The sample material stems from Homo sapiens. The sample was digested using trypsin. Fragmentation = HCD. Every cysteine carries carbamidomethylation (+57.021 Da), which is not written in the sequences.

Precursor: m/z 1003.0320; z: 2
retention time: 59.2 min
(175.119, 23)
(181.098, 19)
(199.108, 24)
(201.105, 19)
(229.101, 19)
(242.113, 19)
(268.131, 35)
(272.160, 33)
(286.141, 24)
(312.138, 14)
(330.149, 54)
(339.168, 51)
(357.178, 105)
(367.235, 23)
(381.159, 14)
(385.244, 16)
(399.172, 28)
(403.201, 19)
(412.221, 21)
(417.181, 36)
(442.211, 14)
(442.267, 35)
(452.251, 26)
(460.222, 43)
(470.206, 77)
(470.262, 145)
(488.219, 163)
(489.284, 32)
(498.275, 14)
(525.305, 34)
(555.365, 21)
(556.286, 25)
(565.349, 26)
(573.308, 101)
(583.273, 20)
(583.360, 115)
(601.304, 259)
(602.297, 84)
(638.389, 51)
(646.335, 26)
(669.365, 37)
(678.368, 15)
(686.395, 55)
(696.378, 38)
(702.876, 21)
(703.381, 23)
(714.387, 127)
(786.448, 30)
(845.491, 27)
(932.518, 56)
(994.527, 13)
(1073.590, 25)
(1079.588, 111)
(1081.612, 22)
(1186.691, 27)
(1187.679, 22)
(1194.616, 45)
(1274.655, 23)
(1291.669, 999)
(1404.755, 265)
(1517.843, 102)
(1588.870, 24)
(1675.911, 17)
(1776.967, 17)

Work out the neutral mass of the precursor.
The expression (m/z − 1.00728) × 2 evaluates to 2004.049 Da.

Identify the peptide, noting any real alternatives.
MPTSAILPDFSGSVISNIR (prob. 99%)

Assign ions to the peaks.
175.119 = y1, 489.284 = y4, 845.491 = y8, 932.518 = y9, 1079.588 = y10, 1194.616 = y11, 1291.669 = y12, 646.335 = y12^2, 1404.755 = y13, 702.876 = y13^2, 1517.843 = y14, 1588.870 = y15, 1675.911 = y16, 1776.967 = y17, 229.101 = b2, 330.149 = b3, 417.181 = b4, 488.219 = b5, 601.304 = b6, 714.387 = b7, 1274.655 = y12-NH3, 312.138 = b3-H2O, 399.172 = b4-H2O, 470.206 = b5-H2O, 696.378 = b7-H2O, 201.105 = a2, 460.222 = a5, 573.308 = a6, 686.395 = a7, 994.527 = precursor-NH3^2, 181.098 = int PT-H2O, 199.108 = int PT, 268.131 = int PTS-H2O, 272.160 = int SAI, 286.141 = int PTS, 357.178 = int PTSA, 385.244 = int SAIL, 470.262 = int PTSAI, 703.381 = y13^2 13C

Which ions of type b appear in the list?
b2, b3, b4, b5, b6 and b7.